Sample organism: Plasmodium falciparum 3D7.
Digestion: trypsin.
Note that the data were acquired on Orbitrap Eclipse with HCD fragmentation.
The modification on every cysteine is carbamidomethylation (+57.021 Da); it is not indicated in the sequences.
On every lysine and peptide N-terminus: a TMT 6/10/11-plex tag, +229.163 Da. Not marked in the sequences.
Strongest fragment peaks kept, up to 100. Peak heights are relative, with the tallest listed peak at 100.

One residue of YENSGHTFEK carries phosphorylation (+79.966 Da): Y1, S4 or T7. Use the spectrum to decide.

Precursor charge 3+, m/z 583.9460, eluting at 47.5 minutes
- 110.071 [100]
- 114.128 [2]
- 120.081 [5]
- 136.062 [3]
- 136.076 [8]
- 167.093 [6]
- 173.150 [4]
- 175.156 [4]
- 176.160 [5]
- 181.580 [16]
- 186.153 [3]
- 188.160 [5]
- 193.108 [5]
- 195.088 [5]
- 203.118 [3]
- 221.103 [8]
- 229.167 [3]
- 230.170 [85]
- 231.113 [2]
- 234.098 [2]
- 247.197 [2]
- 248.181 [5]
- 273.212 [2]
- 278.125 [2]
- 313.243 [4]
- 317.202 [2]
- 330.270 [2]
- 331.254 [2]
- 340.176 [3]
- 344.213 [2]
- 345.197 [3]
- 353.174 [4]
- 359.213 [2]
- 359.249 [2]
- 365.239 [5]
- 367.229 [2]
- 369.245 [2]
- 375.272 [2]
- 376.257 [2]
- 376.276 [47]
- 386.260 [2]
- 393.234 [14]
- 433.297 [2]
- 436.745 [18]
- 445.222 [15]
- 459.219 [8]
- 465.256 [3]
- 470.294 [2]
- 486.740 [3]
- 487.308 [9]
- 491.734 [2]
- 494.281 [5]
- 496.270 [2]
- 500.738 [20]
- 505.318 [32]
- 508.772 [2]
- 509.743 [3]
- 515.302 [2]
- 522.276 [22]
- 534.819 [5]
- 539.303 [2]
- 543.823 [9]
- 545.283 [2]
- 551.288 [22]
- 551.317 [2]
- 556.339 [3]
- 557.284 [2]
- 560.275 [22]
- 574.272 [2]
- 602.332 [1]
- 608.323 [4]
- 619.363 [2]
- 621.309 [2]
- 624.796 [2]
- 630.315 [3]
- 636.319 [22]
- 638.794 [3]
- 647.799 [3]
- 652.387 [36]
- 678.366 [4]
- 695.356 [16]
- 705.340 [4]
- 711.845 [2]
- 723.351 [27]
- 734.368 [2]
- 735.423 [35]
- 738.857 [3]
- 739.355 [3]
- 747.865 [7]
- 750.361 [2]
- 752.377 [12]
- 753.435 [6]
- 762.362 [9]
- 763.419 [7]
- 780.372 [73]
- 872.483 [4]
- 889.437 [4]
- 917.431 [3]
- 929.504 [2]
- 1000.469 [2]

The site is T7: YENSGHT(+79.97)FEK. When tested against b6^2 at 459.219, b4 at 723.351 and b5 at 780.372, the placement at T7 holds and the placement at S4 does not. The observation of b2 at 522.276, b4 at 723.351 and b5 at 780.372 is consistent with T7 and inconsistent with Y1.

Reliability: 0.99
Identified fragments: Imm-H = 110.071 | Imm-F = 120.081 | Imm-Y = 136.076 | int(GH-CO) = 167.093 | int(GH) = 195.088 | tag ion = 230.170 | y1-NH3 = 359.249 | a1 = 365.239 | y1 = 376.276 | b1 = 393.234 | y5-H3PO4^2 = 436.745 | b6^2 = 459.219 | y6-H3PO4^2 = 465.256 | y2-H2O = 487.308 | a2 = 494.281 | b7-H3PO4^2 = 500.738 | y2 = 505.318 | y7-H3PO4^2 = 508.772 | b2 = 522.276 | p-H3PO4^3 = 551.288 | b8-H3PO4^2 = 574.272 | a3 = 608.323 | y9-H3PO4^2 = 630.315 | b3 = 636.319 | b9-H3PO4^2 = 638.794 | y3 = 652.387 | a4 = 695.356 | b4-H2O = 705.340 | b4 = 723.351 | y4-H3PO4 = 735.423 | a5 = 752.377 | b5-H2O = 762.362 | b5 = 780.372 | y5-H3PO4 = 872.483 | a6 = 889.437 | b6 = 917.431 | y6-H3PO4 = 929.504 | b7-H3PO4 = 1000.469